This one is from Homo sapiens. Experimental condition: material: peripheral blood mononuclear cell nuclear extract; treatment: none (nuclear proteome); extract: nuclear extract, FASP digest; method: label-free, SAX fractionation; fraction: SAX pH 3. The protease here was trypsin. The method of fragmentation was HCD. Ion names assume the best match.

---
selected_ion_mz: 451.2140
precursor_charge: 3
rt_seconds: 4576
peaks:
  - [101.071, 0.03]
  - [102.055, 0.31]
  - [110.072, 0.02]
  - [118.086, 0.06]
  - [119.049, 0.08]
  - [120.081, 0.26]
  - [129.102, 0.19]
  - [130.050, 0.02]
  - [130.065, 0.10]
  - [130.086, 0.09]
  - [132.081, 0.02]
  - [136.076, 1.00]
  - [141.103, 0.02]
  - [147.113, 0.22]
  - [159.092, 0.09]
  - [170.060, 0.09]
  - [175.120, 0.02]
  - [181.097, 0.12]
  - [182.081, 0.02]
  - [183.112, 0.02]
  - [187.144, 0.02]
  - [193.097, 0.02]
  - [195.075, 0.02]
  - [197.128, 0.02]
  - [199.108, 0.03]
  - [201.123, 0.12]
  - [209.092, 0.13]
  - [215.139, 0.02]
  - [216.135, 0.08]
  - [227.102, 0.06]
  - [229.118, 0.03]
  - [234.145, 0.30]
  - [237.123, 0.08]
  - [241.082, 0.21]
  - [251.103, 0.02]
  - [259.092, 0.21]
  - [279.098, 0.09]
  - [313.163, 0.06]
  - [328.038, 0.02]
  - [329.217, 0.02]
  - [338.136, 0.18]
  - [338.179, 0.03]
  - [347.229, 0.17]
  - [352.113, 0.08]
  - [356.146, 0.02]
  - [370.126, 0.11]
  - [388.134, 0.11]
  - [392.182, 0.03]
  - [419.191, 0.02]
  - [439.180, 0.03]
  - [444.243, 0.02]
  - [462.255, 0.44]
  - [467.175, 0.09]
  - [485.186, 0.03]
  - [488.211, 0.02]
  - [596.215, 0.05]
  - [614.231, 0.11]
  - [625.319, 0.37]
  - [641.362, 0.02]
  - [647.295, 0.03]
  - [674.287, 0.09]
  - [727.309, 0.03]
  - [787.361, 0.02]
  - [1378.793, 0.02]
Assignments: 147.113 -> y1+ +K; 234.145 -> y2+ +S; 347.229 -> y3+ +L; 462.255 -> y4+ +D; 625.319 -> y5+ +Y; 313.163 -> y5++; 227.102 -> b2+ +EP; 356.146 -> b3+ +E; 485.186 -> b4+ +E; 614.231 -> b5+ +E; 727.309 -> b6+ +L; 129.102 -> y1-H2O+; 130.086 -> y1-NH3+; 216.135 -> y2-H2O+; 329.217 -> y3-H2O+; 444.243 -> y4-H2O+; 209.092 -> b2-H2O+; 338.136 -> b3-H2O+; 467.175 -> b4-H2O+; 596.215 -> b5-H2O+; 102.055 -> a1+; 199.108 -> a2+; 183.112 -> internal LS-H2O; 201.123 -> internal LS; 229.118 -> internal DL; 241.082 -> internal EE-H2O; 251.103 -> internal YD-CO; 259.092 -> internal EE; 279.098 -> internal YD; 370.126 -> internal EEE-H2O; 388.134 -> internal EEE; 392.182 -> internal LYD; 136.076 -> immonium Y
Rank 1: EPEEELYDLSK
Reliability: 99%
Formula: C59H90N12O24
Theoretical neutral mass: 1350.6191 Da
Precursor error: +0.8 ppm
Explained intensity: 77%
Backbone bonds with an ion: 9 of 10
From protein: Fermitin family homolog 3 (FERMT3, Q86UX7)
Observed mass: 1350.620 Da